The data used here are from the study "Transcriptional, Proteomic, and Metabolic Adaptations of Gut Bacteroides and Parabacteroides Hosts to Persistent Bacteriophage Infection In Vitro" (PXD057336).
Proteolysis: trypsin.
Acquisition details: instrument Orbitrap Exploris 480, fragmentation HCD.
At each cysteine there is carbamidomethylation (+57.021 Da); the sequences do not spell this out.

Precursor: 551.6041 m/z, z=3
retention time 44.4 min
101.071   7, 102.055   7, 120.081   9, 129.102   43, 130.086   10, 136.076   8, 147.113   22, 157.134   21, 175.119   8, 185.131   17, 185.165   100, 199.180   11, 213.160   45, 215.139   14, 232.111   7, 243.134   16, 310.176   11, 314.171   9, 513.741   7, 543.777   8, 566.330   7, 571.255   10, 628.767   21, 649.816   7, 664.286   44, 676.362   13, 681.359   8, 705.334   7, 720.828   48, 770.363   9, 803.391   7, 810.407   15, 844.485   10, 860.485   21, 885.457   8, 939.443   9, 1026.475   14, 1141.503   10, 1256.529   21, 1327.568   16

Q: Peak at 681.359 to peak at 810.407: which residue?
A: The peaks are 129.048 apart, matching glutamate (E) with residue mass 129.043.

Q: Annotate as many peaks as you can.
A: 185.17 [a_2]; 720.83 [y_12^2]; 213.16 [b_2]; 664.29 [y_11^2]; 129.10 [y_1-H2O]; 147.11 [y_1]; 1256.53 [y_10]; 628.77 [y_10^2]; 1327.57 [y_11]; 810.41 [y_6]; 1026.48 [y_8]; 310.18 [y_2]; 1141.50 [y_9]; 571.26 [y_9^2]; 130.09 [y_1-NH3]; 770.36 [y_13^2]; 939.44 [y_7]; 136.08 [imm. Y]; 681.36 [y_5]; 566.33 [y_4]; 102.06 [imm. E]; 513.74 [y_8^2]; 101.07 [imm. Q]

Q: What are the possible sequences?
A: IVIADDSEEDQKYK - 99%

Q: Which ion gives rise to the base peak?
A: That's a_2 at m/z 185.165, in other words the first 2 residues (IV), charge 1+, minus CO.

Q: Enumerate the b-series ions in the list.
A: b2.

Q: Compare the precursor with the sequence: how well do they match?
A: Theory gives m/z 551.6053; the error is then -2.2 ppm.

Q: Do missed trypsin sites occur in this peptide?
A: 1 (after K12).